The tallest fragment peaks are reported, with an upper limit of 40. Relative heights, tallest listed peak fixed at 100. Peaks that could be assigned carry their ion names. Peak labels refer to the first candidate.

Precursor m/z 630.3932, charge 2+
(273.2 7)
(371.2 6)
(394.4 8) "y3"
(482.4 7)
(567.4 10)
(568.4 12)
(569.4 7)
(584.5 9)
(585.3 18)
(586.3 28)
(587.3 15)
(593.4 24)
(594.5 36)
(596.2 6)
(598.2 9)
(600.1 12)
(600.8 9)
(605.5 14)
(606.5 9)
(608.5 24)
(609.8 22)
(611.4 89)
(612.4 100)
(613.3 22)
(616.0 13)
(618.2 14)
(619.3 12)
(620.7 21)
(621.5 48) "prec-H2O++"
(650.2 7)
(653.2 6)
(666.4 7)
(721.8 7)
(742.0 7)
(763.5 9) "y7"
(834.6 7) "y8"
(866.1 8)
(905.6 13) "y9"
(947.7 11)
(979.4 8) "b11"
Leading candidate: LAAVAAINAAIQK[Label:13C(6)] [70%]; or other [30%]
Measured neutral mass: 1258.772 Da

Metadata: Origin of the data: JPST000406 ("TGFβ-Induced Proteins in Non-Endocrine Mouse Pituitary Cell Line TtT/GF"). Material from Mus musculus was analysed. Experimental condition: strain: TtT/GF; material: cultured cells; silac mix: vehicle (light) and TGFβ (heavy); fraction: fraction 20. Enzyme used for proteolysis: trypsin. Instrument = LTQ Orbitrap. Fragments were measured at unit resolution, so match them within 0.5 m/z.